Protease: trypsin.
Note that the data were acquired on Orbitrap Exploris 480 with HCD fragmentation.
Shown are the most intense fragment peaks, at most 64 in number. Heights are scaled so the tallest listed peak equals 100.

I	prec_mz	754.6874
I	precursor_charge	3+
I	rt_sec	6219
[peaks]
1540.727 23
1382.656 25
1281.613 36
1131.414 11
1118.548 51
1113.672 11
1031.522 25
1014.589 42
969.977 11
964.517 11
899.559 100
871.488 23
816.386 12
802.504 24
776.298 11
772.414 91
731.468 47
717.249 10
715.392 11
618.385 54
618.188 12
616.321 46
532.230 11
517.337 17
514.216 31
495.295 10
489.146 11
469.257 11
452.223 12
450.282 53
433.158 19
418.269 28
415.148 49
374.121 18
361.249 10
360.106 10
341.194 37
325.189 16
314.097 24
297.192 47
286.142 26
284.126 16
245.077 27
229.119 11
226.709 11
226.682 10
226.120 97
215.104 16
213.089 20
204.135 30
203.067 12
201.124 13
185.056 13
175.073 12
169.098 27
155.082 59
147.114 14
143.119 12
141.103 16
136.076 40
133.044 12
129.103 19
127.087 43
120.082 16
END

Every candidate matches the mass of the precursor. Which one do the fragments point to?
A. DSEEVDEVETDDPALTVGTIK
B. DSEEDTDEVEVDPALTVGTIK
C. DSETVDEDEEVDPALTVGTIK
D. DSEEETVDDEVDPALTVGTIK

The answer is DSETVDEDEEVDPALTVGTIK, option C.

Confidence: confident
Peak identities: y9 = 899.559; y6 = 618.385; y9++ = 450.282; b4-H2O = 415.148; y7 = 731.468; y10 = 1014.589; b5-H2O = 514.216; y4 = 418.269; y8 = 802.504; b3-H2O = 314.097; b4 = 433.158; y1-H2O = 129.103; internal EDE = 374.121; y5 = 517.337; internal DPA = 284.126; y1 = 147.114; b2-H2O = 185.056; y4-NH3++ = 201.124; b2 = 203.067; a2 = 175.073; b7 = 776.298; internal DEDE = 489.146; b10-H2O = 1131.414; b5 = 532.230; internal DED = 360.106; y3 = 361.249
Further peaks fit a co-eluting peptide: GPAVGIDLGTTYSC[Carbamidomethyl]VGVFQHGK/3 at m/z 755.04, with b2 = 155.082; y2 = 204.135; b3 = 226.120; b4 = 325.189; y3 = 341.194; y4 = 469.257; b6 = 495.295; y5 = 616.321; y6 = 715.392; y7 = 772.414; y8 = 871.488; y10 = 1118.548; y11 = 1281.613; y12 = 1382.656; y14 = 1540.727